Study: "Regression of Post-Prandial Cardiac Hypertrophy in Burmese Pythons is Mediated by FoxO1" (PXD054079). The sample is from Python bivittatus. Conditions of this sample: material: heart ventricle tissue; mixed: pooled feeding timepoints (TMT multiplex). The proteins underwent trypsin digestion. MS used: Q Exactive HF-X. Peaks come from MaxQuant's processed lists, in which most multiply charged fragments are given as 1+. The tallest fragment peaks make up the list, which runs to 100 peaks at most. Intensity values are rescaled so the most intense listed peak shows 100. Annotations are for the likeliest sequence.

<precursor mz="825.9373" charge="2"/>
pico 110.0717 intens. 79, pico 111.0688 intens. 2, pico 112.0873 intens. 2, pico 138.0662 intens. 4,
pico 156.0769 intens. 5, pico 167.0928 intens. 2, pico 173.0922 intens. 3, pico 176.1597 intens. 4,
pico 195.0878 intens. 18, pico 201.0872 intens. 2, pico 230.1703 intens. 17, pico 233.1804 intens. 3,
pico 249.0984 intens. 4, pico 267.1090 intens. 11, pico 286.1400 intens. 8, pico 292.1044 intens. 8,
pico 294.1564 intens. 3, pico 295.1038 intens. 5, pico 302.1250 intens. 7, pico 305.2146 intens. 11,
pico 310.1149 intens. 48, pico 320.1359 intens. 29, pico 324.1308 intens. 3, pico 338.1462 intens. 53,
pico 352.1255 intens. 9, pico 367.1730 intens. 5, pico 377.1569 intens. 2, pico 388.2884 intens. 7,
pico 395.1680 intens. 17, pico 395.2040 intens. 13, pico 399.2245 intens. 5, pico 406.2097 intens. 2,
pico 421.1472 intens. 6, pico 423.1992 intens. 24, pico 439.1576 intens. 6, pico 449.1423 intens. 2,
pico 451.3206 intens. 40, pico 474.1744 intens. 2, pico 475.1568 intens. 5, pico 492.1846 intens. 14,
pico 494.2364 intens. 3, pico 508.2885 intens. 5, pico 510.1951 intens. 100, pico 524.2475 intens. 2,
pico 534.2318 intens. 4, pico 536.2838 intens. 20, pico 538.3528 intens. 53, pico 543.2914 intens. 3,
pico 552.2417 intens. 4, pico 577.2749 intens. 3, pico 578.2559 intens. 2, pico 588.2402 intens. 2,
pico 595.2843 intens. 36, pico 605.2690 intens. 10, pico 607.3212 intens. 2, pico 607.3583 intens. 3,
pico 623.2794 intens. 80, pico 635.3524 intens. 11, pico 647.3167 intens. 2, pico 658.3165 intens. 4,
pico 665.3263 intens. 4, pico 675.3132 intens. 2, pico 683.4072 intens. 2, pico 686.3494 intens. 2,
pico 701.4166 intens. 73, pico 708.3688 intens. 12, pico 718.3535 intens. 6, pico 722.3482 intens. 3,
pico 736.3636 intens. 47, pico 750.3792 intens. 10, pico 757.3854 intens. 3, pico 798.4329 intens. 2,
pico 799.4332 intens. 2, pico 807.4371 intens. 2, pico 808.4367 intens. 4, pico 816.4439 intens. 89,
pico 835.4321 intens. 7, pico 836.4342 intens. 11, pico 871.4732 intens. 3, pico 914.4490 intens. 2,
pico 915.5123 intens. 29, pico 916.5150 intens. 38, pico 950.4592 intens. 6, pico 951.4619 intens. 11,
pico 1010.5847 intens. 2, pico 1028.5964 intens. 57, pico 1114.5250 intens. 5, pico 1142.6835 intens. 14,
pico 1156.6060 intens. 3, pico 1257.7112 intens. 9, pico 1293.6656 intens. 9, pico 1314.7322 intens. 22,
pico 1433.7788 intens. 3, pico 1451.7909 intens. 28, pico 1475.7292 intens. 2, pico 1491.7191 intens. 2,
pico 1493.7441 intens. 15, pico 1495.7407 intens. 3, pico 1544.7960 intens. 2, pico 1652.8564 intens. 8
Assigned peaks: 110.0717 (imm. H), 167.0928 (HG-CO internal), 173.0922 (a2), 195.0878 (HG internal), 201.0872 (b2), 249.0984 (EH-H2O internal), 267.1090 (EH internal), 286.1400 (GDI internal), 305.2146 (cleaved tag), 310.1149 (HGD internal), 320.1359 (b3-H2O), 324.1308 (EHG internal), 338.1462 (b3), 367.1730 (a4), 377.1569 (b4-H2O), 395.1680 (b4), 399.2245 (GDIL internal), 423.1992 (HGDI internal), 439.1576 (EHGD internal), 451.3206 (y1), 492.1846 (b5-H2O), 510.1951 (b5), 538.3528 (y2), 595.2843 (a6), 605.2690 (b6-H2O), 623.2794 (b6), 683.4072 (y3-H2O), 701.4166 (y3), 708.3688 (a7), 718.3535 (b7-H2O), 736.3636 (b7), 798.4329 (y4-H2O), 807.4371 (a8), 816.4439 (y4), 835.4321 (b8), 915.5123 (y5), 950.4592 (b9), 1010.5847 (y6-H2O), 1028.5964 (y6)
Candidate sequences:
1. AEHGDILVDYSK(tmtpro) (confidence 99%)
Modifications: a TMTpro tag on K12; Molecular formula: C67[13C]7H116N16[15N]2O24; Explained intensity: 72%; Bonds covered: 10 of 11; Source protein: Glucose-6-phosphate isomerase (GPI, A0A9F2WK37); Measured neutral mass: 1649.860 Da; Residues whose order the peaks leave open: A1-E2